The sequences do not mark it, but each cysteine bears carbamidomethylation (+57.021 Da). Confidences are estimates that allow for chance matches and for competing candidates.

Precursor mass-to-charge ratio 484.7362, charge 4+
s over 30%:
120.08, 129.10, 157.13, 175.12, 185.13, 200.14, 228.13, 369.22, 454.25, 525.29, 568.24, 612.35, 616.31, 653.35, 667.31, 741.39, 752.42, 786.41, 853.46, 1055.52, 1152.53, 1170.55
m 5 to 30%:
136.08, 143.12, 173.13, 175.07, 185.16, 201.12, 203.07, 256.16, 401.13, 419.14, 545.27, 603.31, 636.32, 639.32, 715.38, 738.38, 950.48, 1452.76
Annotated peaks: 175.12 (y1), 454.25 (y4), 525.29 (y5), 653.35 (y6), 752.42 (y7), 853.46 (y8), 1055.52 (y10), 1170.55 (y11), 568.24 (b4), 667.31 (b5), 636.32 (y6-NH3), 950.48 (y9-H2O), 1152.53 (y11-H2O), 603.31 (b5-CH4SO), 639.32 (a5), 173.13 (internal-TV-CO), 175.07 (internal-DS-CO), 200.14 (internal-VQ-CO), 201.12 (internal-TV), 203.07 (internal-DS), 228.13 (internal-VQ), 419.14 (internal-DSDT), 136.08 (immonium Y)
Candidates:
#1 M[+15.9949]EKYVVDSDTVQAHAAR | confident
Monoisotopic mass: 1934.9156 Da
Precursor mass error: +0.0 ppm
Matched intensity: 59%
Backbone bonds with an ion: 10 of 16
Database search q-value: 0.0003
Organism: Homo sapiens
Observed mass: 1934.916 Da
Residues whose order the peaks leave open: M1-Y4, S8-D9, H14-A16

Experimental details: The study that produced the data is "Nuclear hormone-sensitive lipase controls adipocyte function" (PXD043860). Biological source: Homo sapiens. Protease for the digest: trypsin. MS used: Q Exactive. Peaks come from MaxQuant's processed lists, in which most multiply charged fragments are given as 1+.